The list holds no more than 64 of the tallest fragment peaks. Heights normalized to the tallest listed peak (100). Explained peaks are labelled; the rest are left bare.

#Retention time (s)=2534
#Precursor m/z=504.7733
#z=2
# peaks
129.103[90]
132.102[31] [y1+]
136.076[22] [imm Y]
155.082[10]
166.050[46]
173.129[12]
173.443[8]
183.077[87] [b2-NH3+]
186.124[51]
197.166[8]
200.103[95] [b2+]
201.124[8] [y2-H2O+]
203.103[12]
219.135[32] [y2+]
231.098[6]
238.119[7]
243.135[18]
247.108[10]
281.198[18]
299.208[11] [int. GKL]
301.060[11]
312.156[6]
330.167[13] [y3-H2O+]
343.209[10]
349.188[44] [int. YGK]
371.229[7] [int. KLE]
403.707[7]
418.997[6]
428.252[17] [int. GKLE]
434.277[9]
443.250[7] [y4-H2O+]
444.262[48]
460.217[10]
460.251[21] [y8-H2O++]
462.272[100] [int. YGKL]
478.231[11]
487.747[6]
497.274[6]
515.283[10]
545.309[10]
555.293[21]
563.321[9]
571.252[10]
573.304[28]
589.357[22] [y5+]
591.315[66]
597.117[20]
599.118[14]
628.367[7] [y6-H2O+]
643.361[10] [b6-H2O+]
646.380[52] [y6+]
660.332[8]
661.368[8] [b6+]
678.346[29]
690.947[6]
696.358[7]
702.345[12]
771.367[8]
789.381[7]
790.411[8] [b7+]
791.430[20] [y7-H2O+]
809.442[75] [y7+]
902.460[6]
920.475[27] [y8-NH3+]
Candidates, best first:
1. AQYGKLESL, 0.99
Intensity explained: 51%
Bond coverage: 6 of 8
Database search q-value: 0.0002
Protein: Ankyrin repeat and SOCS box protein 3 (ASB3, Q9Y575)
Protein's organism: Homo sapiens
Neutral mass: 1007.532 Da

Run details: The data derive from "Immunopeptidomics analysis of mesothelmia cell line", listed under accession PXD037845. Organism: Homo sapiens. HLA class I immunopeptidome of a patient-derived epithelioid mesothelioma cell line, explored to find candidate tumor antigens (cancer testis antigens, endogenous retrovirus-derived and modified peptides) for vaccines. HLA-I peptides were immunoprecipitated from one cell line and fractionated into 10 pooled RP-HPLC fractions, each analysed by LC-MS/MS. Measurement was carried out with no protease digestion. Recorded on Orbitrap Fusion.